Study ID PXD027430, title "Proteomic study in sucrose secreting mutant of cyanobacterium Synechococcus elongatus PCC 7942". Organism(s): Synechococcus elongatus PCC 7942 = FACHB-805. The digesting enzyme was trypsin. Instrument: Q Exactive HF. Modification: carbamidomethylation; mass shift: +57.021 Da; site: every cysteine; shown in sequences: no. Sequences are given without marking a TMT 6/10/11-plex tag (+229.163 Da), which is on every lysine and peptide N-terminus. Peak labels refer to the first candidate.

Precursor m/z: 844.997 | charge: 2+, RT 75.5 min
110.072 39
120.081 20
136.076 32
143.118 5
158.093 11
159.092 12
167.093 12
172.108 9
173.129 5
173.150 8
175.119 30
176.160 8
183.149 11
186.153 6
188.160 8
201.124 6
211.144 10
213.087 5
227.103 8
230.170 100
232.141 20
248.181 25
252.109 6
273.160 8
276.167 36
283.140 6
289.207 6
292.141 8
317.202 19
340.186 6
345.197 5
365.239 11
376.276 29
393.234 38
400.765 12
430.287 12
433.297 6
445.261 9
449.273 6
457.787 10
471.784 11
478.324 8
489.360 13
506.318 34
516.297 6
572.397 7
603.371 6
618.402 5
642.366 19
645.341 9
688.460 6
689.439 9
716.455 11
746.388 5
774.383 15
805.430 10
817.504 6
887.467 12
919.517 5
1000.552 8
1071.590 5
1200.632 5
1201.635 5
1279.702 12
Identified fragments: {"cleaved tag": 230.170, "a1": 289.207, "b1": 317.202, "y1": 376.276, "b2": 445.261, "y2": 489.360, "b3": 516.297, "y3": 618.402, "b4": 645.341, "y4": 689.439, "a5": 746.388, "b5": 774.383, "b6": 887.467, "b7": 1000.552, "b8": 1071.590, "b9": 1200.632, "b9 M+1": 1201.635}
Best hit: SQAEELLAELK
How sure: very high, 99%
Mods: only the fixed ones | Formula: C69[13C]8H131N15[15N]2O24 | Theoretical neutral mass: 1687.9762 Da | Intensity explained: 31% | Neutral mass: 1687.979 Da